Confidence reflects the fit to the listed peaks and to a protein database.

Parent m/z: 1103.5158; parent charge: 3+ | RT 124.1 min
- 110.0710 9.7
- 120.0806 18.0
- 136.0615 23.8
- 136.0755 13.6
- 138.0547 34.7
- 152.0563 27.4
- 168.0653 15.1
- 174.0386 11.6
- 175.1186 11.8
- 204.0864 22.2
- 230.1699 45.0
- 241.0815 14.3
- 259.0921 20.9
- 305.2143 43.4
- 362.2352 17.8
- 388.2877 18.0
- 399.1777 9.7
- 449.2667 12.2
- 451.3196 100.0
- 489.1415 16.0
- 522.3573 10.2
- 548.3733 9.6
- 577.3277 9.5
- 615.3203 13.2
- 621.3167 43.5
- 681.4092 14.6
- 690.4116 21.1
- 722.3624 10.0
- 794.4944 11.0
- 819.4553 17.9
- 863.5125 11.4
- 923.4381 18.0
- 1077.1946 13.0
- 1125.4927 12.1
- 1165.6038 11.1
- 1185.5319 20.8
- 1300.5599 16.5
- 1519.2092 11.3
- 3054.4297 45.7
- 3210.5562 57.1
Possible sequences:
- (tmtpro)-GSGDTSNFDDYEEEEIRVS(ph)ITEK(tmtpro): 85%
- (tmtpro)-GSGDTSNFDDY(ph)EEEEIRVSITEK(tmtpro): 10%
Modifications: a TMTpro tag on the N-terminus, phosphorylation on S19 and a TMTpro tag on K23
Formula: C125[13C]14H217N30[15N]4O56P
Monoisotopic mass: 3307.5266 Da
Error: -0.3 ppm
Bond coverage: 10 of 22
Protein match: cAMP-dependent protein kinase catalytic subunit beta (Prkacb, P68181)
Neutral mass: 3307.526 Da
Fragment ions (top candidate): 451.3196 y1 | 621.3167 b4 | 305.2143 intact tag | 1185.5319 b9 | 120.0806 F immonium | 923.4381 b7 | 362.2352 b1 | 1300.5599 b10 | 681.4092 y3 | 136.0755 Y immonium | 449.2667 b2 | 863.5125 y5-H3PO4 | 794.4944 y4 | 722.3624 b5

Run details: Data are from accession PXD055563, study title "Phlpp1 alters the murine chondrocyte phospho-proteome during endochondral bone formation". The sample material stems from Mus musculus. The sample: material: chondrocytes; extract: phosphopeptide enriched (Fe-NTA); fraction: 06. Digested with trypsin. What were the spectra measured on? Orbitrap Fusion Lumos.